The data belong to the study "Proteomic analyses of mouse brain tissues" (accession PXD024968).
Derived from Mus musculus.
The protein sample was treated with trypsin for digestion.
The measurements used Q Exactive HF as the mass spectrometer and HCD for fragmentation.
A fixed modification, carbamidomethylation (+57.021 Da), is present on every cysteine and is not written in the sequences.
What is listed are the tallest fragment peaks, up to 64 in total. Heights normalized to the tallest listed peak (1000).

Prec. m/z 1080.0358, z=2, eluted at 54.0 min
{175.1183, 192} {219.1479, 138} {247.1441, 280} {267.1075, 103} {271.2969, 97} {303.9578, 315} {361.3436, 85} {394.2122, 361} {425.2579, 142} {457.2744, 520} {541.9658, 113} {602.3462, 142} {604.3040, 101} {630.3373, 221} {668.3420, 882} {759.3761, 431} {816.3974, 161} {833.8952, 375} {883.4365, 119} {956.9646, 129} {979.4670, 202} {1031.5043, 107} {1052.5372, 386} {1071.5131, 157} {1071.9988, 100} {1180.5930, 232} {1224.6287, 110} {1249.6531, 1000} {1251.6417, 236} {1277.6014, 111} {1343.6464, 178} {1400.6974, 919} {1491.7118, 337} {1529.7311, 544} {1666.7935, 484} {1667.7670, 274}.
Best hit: VFFVHEGYQGLVDGGEHIR
Chance of being right: 0.99
Competing matches: none
Chemical formula: C99H143N27O28 | Intensity explained: 69% | Precursor neutral mass: 2158.057 Da | Residues whose order the peaks leave open: V1-F2, G10-D13, G14-E16, H17-I18
What each peak is: y1 at 175.1183, a2 at 219.1479, b2 at 247.1441, int HE at 267.1075, b3 at 394.2122, y3 at 425.2579, a5 at 602.3462, b5 at 630.3373, y6 at 668.3420, b6 at 759.3761, b7 at 816.3974, y15++ at 833.8952, y16++ at 883.4365, y17++ at 956.9646, b8 at 979.4670, y10 at 1052.5372, p-NH3++ at 1071.5131, y11 at 1180.5930, y12 at 1343.6464, y13 at 1400.6974, b13 at 1491.7118, y14 at 1529.7311, y15 at 1666.7935